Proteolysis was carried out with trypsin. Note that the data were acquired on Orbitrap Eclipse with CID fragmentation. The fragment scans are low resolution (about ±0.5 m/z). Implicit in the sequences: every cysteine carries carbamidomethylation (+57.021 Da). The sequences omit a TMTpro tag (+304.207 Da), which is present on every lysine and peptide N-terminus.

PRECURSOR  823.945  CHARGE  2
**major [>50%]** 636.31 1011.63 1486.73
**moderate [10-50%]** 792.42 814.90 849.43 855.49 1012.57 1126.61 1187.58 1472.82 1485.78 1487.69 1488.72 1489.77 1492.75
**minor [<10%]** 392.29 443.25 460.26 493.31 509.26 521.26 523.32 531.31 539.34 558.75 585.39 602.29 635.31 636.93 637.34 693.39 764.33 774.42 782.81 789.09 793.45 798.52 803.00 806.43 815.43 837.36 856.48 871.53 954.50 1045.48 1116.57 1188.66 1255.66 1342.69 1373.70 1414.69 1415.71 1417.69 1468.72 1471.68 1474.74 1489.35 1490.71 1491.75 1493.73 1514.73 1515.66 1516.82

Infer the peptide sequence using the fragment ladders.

A precursor at m/z 823.945 with charge 2+ means a neutral mass of 1645.875 Da.

y series, reading in from the C-terminus, initial value water plus a proton (19.018):
y 460.26: +441.24 = a stretch of undetermined residues
y 531.31: +71.05 = A
y 602.29: +70.98 = A
y 798.52: +196.23 = a gap consistent with P + V
y 855.49: +56.97 = G
y 954.50: +99.01 = V
y 1011.63: +57.13 = G
y 1126.61: +114.98 = D
y 1255.66: +129.05 = E
From the final y ion to the full peptide (MH+): 391.22 = S with the terminal +304.21

b-ion series, N-terminus onward, starting at 1.007 (a proton):
b1 392.29: +391.28 = S with the terminal +304.21
b2 521.26: +128.97 = E
b3 636.31: +115.05 = D
b4 693.39: +57.08 = G
b5 792.42: +99.03 = V
b6 849.43: +57.01 = G
b8 1045.48: +196.05 = a gap consistent with P + V
b9 1116.57: +71.09 = A
b10 1187.58: +71.01 = A
b11 1373.70: +186.12 = W
b12 1472.82: +99.12 = V
From: last b ion; to: whole peptide (MH+ - H2O); difference: 156.05 = R

Result: SEDGVG[gap 196.05]AAWVR, incomplete where a mass is shown.

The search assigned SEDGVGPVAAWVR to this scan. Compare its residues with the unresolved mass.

PV accounts for the 196.05 gap (calc. 196.121).
Its calculated mass is 1645.875 Da, and the precursor gives 1645.875.

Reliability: very strong
Peak identities:
m/z 392.29: b1
m/z 443.25: y3-NH3
m/z 460.26: y3
m/z 493.31: a2
m/z 521.26: b2
m/z 531.31: y4
m/z 602.29: y5
m/z 636.31: b3
m/z 693.39: b4
m/z 764.33: a5
m/z 774.42: b5-H2O
m/z 792.42: b5
m/z 793.45: b5 iso1
m/z 798.52: y7
m/z 814.90: precursor-H2O++
m/z 849.43: b6
m/z 855.49: y8
m/z 856.48: y8 iso1
m/z 954.50: y9
m/z 1011.63: y10
m/z 1012.57: y10 iso1
m/z 1045.48: b8
m/z 1116.57: b9
m/z 1126.61: y11
m/z 1187.58: b10
m/z 1188.66: b10 iso1
m/z 1255.66: y12
m/z 1373.70: b11
m/z 1472.82: b12